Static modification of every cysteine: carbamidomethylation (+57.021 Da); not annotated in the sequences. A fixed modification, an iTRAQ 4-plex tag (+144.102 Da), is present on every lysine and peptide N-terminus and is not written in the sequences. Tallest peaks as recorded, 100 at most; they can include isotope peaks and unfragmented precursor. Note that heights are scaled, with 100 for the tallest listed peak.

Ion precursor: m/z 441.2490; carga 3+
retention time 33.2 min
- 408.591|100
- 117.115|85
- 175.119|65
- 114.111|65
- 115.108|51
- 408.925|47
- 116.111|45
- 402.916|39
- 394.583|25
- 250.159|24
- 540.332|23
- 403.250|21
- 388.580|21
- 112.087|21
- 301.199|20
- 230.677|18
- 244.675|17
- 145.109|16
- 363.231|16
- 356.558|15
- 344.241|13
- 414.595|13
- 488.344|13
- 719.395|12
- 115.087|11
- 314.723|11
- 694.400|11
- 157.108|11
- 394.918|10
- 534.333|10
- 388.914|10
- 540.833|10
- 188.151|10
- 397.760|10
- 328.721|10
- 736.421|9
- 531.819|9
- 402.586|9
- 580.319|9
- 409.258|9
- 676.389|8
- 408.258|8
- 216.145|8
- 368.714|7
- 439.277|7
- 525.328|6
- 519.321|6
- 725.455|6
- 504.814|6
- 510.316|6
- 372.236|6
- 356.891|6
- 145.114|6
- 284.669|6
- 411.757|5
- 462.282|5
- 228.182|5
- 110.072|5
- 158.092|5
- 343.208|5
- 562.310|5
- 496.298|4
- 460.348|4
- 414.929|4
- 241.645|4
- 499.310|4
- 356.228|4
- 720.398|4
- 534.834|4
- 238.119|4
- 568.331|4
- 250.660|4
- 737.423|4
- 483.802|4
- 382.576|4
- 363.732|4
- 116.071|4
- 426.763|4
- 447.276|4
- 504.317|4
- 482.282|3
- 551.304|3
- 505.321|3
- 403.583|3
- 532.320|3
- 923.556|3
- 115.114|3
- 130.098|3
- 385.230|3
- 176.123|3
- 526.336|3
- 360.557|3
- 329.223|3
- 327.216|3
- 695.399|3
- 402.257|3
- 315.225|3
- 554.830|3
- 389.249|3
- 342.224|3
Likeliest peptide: AKPAS(ph)PARR
Estimated confidence: confident
Close rivals: none found
Mods: phosphorylation on S5
Molecular formula: C48[13C]6H97N18[15N]2O16P
Error: -1.5 ppm
Matched intensity: 59%
Organism: Mus musculus
Precursor neutral mass: 1320.725 Da
Fragment annotation:
Imm-R-NH3 112.09
tag reporter 114.11
tag reporter 115.11
tag reporter 115.11
tag reporter 116.11
tag reporter 117.12
whole tag 145.11
y1-H2O+ 157.11
y1-NH3+ 158.09
y1+ 175.12
y1+ isotope 176.12
a1+ 188.15
b1+ 216.15
y4-NH3++ 241.65
b2++ 244.68
y4++ 250.16
y4++ isotope 250.66
y5-H3PO4++ 284.67
b4++ 328.72
b4++ isotope 329.22
b5-H3PO4++ 363.23
b5-H3PO4++ isotope 363.73
y7-H3PO4++ 368.71
y3-NH3+ 385.23
y3+ 402.26
parent-H3PO4+++ 408.59
parent-H3PO4+++ isotope 408.93
parent-H3PO4+++ 2nd isotope 409.26
b6-H3PO4++ 411.76
b7-H3PO4++ 447.28
a2+ 460.35
y4-NH3+ 482.28
b2+ 488.34
y4+ 499.31
y8-H3PO4++ 504.81
b8-H3PO4++ 525.33
y5-H3PO4+ 568.33
b5-H3PO4+ 725.46
y7-H3PO4+ 736.42
y7-H3PO4+ isotope 737.42

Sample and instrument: The analysed material came from Mus musculus. Sample details: material: primary astrocytes; extract: singly phosphorylated peptides; fraction: 2. Proteolysis: trypsin. Instrument | Q Exactive.